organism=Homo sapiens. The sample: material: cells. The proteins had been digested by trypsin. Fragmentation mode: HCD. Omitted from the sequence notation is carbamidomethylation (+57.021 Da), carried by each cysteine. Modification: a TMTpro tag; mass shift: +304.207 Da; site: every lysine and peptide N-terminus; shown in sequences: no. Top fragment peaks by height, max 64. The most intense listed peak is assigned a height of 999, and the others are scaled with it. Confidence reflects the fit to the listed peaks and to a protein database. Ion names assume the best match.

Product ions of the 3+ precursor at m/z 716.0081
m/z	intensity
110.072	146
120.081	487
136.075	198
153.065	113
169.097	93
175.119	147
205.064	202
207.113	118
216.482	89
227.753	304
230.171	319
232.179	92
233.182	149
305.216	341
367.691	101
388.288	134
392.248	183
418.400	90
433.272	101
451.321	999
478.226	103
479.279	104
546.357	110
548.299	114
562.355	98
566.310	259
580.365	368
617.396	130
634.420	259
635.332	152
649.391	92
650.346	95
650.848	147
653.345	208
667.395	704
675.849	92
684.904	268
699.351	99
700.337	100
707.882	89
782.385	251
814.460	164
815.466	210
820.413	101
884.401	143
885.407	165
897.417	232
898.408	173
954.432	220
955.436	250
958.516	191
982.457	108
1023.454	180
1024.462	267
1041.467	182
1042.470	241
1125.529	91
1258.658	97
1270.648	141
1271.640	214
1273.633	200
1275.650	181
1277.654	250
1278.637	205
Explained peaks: 451.32 = y(1) +K | 580.37 = y(2) +E | 667.40 = y(3) +S | 814.46 = y(4) +F | 958.52 = y(6) +GS | 392.25 = b(1) +S | 479.28 = b(2) +S | 566.31 = b(3) +S | 653.35 = b(4) +S | 782.39 = b(5) +E | 897.42 = b(6) +D | 954.43 = b(7) +G | 1041.47 = b(8) +S | 562.36 = y(2)-H2O | 649.39 = y(3)-H2O | 548.30 = b(3)-H2O | 635.33 = b(4)-H2O | 1023.45 = b(8)-H2O | 205.06 = int M[Oxidation]G | 120.08 = imm F | 305.22 = whole tag | 955.44 = b(7) M+1
Likeliest peptide: SSSSEDGSM[Oxidation]GSFSEK, very high
PTMs: oxidation on M9
Theoretical neutral mass: 2145.0029 Da
Precursor error: -0.2 ppm
Intensity explained: 48%
Source protein: ER membrane protein complex subunit 1 (EMC1, Q8N766)
Location: 345-359
Organism: Homo sapiens
Residues whose order the peaks leave open: G10-S11